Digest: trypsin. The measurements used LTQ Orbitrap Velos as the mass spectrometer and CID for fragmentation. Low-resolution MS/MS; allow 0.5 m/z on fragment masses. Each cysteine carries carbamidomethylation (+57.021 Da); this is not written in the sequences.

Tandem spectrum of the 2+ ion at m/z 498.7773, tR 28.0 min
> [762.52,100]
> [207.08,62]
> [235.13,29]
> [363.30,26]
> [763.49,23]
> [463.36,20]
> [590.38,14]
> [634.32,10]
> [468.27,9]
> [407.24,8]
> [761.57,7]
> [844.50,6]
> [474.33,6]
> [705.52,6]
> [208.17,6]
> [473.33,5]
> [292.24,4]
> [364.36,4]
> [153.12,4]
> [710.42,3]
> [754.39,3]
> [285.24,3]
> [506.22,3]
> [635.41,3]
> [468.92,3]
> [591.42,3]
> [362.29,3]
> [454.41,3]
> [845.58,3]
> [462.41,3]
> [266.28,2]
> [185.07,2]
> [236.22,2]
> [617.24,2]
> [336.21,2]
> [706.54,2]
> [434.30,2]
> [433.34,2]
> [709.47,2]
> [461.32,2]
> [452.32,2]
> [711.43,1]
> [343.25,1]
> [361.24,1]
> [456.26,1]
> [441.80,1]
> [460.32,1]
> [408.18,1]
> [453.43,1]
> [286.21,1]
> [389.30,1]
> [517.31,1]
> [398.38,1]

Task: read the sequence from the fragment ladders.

The precursor is at m/z 498.7773, its charge is 2+, and its neutral mass is 995.540 Da.

y ladder, starting at 19.018 for water plus a proton, read from the C-terminus:
y ion 153.12: +134.10 = an open gap
y ion 266.28: +113.16 = L/I
y ion 363.30: +97.02 = P
y ion 590.38: +227.08 = a gap that may be A + R, or K/Q + V, or L/I + N (this step gives no order)
y ion 705.52: +115.14 = D
y ion 762.52: +57.00 = G
MH+ minus the last y ion: 234.03 = a gap that may be A + Y, or F + S, or H + P, or M(+15.99) + S (this step gives no order)

The b-ion series, read from the N-terminus, with a start of 1.007 (one proton):
b2 235.13: +234.12 = a gap that may be A + Y, or F + S, or H + P, or M(+15.99) + S (this step gives no order)
b3 292.24: +57.11 = G
b4 407.24: +115.00 = D
b5 506.22: +98.98 = V
b6 634.32: +128.10 = K/Q
b8 844.50: +210.18 = a gap that may be L/I + P (this step gives no order)
Last b ion to MH+ minus water: 134.04 = an open gap

These steps get as far as {234.12}GDV(K/Q)PL{134.10}, leaving the gaps open. Read L as L or I.

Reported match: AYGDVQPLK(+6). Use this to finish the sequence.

AY weighs 234.100, for the gap of 234.12.
K(+6) weighs 134.115, for the gap of 134.10.
Calculated mass 995.538 Da; observed 995.540 Da.

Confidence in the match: 99%
Peak identities:
y1: 153.12
a2: 207.08
b2: 235.13
y2: 266.28
b3: 292.24
y3: 363.30
y3 iso1: 364.36
b4: 407.24
b4 iso1: 408.18
y8++: 463.36
y4-H2O: 473.33
y4-NH3: 474.33
b5: 506.22
y5: 590.38
y5 iso1: 591.42
b6-NH3: 617.24
b6: 634.32
b6 iso1: 635.41
y6: 705.52
y6 iso1: 706.54
y7: 762.52
y7 iso1: 763.49
b8: 844.50
b8 iso1: 845.58